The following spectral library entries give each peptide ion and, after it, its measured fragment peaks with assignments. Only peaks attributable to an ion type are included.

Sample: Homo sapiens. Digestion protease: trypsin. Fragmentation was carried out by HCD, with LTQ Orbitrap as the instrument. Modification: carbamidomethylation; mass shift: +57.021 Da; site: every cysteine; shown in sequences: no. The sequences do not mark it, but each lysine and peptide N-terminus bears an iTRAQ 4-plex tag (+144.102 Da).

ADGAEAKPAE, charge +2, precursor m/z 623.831
145.108	29	intact tag
148.060	5	y1
188.151	4	a1
216.147	9	b1
316.149	8	y3
331.174	34	b2
388.195	12	b3
431.239	8	a4
457.253	11	b7-H2O 2+
459.233	33	b4
466.259	100	b7 2+
473.284	14	int. EAK
514.786	6	b8 2+
550.307	17	b9 2+
588.276	29	b5
588.345	18	y4
614.824	17	parent-H2O 2+
659.312	16	b6
659.385	14	y5
916.488	8	y8
931.511	7	b7
ID confidence: 0.99